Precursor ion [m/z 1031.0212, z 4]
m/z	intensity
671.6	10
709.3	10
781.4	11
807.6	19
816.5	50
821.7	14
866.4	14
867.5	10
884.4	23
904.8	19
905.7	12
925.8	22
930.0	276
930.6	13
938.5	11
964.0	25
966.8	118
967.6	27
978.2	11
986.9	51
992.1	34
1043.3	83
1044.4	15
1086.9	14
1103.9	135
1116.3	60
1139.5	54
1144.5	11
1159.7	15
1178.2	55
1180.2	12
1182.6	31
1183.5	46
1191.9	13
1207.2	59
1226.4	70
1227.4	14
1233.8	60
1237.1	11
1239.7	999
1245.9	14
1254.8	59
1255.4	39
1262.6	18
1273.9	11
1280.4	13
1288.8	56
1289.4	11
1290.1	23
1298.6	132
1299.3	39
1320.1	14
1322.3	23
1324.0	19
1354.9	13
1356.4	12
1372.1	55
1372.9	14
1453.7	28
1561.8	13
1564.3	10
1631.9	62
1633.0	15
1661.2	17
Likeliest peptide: GVTFPSGEAQEQLISSLYKPAGLDPETLEYVEAHGTGTK at M+1
Confidence: 0.80
Could also be: none
Annotated peaks: 1043.3 [y20 2+] | 1288.8 [y24 2+] | 964.0 [y27 3+] | 1178.2 [y33 3+] | 1207.2 [y34 3+] | 1239.7 [y35 3+] | 1322.3 [y37 3+] | 1103.9 [b11]

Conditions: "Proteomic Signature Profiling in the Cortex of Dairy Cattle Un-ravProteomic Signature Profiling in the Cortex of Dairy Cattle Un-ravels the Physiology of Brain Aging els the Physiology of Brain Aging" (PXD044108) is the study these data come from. Species of origin: Bos taurus. Experimental condition: material: brain cortex; health: healthy; treatment: aged (16-24 years). Digestion of the proteins employed trypsin. How were the spectra acquired? On LTQ Orbitrap, using CID. The fragment scans are low resolution (about ±0.5 m/z).